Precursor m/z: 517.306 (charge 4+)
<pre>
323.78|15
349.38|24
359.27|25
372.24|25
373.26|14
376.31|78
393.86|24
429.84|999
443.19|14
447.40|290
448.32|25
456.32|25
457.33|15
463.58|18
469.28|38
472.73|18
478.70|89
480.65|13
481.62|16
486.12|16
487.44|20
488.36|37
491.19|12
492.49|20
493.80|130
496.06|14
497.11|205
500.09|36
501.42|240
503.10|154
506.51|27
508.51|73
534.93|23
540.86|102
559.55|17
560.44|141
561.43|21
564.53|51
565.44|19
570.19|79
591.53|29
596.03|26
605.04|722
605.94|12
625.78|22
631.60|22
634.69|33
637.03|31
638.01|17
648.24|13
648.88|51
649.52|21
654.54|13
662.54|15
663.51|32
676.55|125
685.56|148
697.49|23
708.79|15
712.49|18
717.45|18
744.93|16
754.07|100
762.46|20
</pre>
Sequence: [TMT6plex]-ELRDDPIISTHLAK[TMT6plex], probability 0.99
Modifications: a TMT 6/10/11-plex tag on the N-terminus and a TMT 6/10/11-plex tag on K14 | Chemical formula: C86[13C]8H158N22[15N]2O27 | Matched intensity: 64% | Bond coverage: 7 of 13 | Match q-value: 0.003 | From protein: 26S proteasome non-ATPase regulatory subunit 11 (PSMD11, O00231) | Protein positions: 312-325 | Species: Homo sapiens
Peak annotations: 376.31: y1, 447.40: y2, 560.44: y3, 697.49: y4, 605.04: y9²⁺, 429.84: b5²⁺, 478.70: b6²⁺, 591.53: b8²⁺, 685.56: b10²⁺, 754.07: b11²⁺, 503.10: b11³⁺, 540.86: b12³⁺, 676.55: b10-H2O²⁺, 448.32: y2+i, 561.43: y3+i

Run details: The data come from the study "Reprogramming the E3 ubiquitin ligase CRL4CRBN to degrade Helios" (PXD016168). Organism(s): Homo sapiens. Experimental condition: run type: fraction series; strain: Jurkat; material: cells; health: T-cell acute lymphoblastic leukemia cell line; time: 4 hours; tmt channels: vehicle (DMSO) x3, ALV1 1 µM, ALV2 1 µM; fraction: 10. Digestion of the proteins employed trypsin. Mass spectrometer: Orbitrap Fusion Lumos. Fragmentation method: CID. Fragment tolerance: 0.5 m/z.